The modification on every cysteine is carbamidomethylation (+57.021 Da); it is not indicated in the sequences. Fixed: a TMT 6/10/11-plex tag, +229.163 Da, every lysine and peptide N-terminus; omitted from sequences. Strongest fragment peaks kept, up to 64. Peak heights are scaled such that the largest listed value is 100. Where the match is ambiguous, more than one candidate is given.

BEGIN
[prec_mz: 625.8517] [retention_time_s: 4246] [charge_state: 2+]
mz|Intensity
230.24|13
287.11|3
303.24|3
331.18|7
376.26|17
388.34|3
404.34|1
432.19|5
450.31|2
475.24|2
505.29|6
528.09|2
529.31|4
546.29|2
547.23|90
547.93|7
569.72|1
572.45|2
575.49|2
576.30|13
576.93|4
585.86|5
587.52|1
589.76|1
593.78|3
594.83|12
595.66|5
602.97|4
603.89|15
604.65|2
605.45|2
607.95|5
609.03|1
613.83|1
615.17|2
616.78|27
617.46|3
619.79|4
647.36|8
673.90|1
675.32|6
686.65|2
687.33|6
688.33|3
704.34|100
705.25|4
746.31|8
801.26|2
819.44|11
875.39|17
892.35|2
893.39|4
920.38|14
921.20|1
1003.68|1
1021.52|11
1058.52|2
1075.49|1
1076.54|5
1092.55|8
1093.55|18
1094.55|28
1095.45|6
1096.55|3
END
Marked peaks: 704.34 y5, 547.23 b3, 616.78 prec-18^2, 376.26 y1, 875.39 b7, 920.38 y7, 576.30 y3, 819.44 y6, 746.31 b6, 331.18 b1, 505.29 y2, 687.33 y5-17, 675.32 b5, 432.19 b2, 705.25 y5 M+1, 529.31 b3-18, 688.33 y5-17 M+1, 303.24 a1, 921.20 y7 M+1
Best hit: TTDGAAEK, high, 99%
Mods: only the fixed ones
Molecular formula: C47[13C]8H93N11[15N]2O19
Calculated mass: 1249.6920 Da
Error: -2.5 ppm
Matched intensity: 61%
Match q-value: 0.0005
Source protein: Beta-galactosidase (Glb1, A6I3N5)
Organism: Rattus norvegicus
Measured neutral mass: 1249.689 Da
Cleavage: one end was not made by the enzyme

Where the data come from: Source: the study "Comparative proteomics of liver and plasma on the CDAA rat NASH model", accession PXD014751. Source organism: Rattus norvegicus. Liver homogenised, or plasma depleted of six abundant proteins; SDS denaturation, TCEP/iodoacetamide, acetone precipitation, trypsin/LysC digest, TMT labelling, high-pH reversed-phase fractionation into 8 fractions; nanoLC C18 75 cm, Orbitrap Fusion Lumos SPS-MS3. Protein digestion was performed with trypsin. Instrument: Orbitrap Fusion Lumos (fragmentation by CID). Fragments were measured at unit resolution, so match them within 0.5 m/z.